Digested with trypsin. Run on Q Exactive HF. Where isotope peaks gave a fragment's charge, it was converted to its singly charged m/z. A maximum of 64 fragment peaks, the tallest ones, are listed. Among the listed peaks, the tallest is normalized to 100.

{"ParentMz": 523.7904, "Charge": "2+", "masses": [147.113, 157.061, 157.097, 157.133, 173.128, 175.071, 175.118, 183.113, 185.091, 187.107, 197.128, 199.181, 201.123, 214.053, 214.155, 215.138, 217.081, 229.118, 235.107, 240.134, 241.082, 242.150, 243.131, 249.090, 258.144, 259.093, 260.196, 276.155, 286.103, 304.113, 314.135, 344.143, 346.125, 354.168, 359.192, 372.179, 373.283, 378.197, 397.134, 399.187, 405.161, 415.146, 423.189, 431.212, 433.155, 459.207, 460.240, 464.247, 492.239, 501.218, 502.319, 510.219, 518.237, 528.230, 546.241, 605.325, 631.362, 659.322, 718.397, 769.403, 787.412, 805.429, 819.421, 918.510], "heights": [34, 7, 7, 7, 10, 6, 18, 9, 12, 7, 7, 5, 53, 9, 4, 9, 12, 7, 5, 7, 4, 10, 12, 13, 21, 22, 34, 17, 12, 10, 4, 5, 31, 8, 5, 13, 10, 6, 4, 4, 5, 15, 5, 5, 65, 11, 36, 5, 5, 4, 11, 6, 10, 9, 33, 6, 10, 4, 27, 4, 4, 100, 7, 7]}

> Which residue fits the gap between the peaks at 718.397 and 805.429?
A residue mass of 87.032, that of serine (S), matches the observed gap of 87.032.

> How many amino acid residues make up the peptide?
10 residues in total.

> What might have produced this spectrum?
  GAISSEEIIK, 0.99

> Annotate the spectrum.
y7 at 805.429; int SSEE at 433.155; y2 at 260.196; y1 at 147.113; int SEE at 346.125; y6 at 718.397; int EEI at 372.179; int SSE-H2O at 286.103; int SEEI at 459.207; y4 at 502.319; int SSE at 304.113; y3 at 373.283; y5 at 631.362; b3 at 242.150; int EEI-H2O at 354.168; y8 at 918.510; int AISS at 359.192; y7-H2O at 787.412; a3 at 214.155

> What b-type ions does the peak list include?
b3.

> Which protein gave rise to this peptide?
Mediator of RNA polymerase II transcription subunit 4 (MED4, Q9NPJ6), residues 141 to 150.